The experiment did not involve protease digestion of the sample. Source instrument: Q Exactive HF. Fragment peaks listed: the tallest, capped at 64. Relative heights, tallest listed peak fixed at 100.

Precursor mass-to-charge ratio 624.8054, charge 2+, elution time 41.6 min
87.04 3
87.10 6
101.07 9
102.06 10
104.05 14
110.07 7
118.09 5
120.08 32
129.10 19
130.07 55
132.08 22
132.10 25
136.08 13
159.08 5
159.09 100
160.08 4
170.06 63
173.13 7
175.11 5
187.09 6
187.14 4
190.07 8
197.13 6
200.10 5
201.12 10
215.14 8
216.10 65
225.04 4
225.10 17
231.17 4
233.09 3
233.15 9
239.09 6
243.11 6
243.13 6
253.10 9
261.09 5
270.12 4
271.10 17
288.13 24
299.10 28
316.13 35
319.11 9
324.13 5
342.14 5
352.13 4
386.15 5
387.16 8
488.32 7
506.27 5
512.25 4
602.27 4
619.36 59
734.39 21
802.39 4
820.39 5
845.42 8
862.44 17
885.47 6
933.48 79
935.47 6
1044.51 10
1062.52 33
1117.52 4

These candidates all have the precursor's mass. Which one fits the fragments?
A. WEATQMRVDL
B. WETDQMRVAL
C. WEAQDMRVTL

Pick C, WEAQDMRVTL. Number of matched b and y ions: 7 for A, 5 for B and 10 for C.

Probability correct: 99%
Peaks accounted for: 101.07 -> immonium Q | 102.06 -> immonium E | 104.05 -> immonium M | 132.10 -> y1 | 159.09 -> immonium W | 173.13 -> int(VT-28) | 200.10 -> int(AQ) | 201.12 -> int(VT) | 215.14 -> y2-18 | 233.15 -> y2 | 288.13 -> a2 | 316.13 -> b2 | 387.16 -> b3 | 488.32 -> y4 | 619.36 -> y5 | 734.39 -> y6 | 845.42 -> y7-17 | 862.44 -> y7 | 933.48 -> y8 | 1044.51 -> y9-18 | 1062.52 -> y9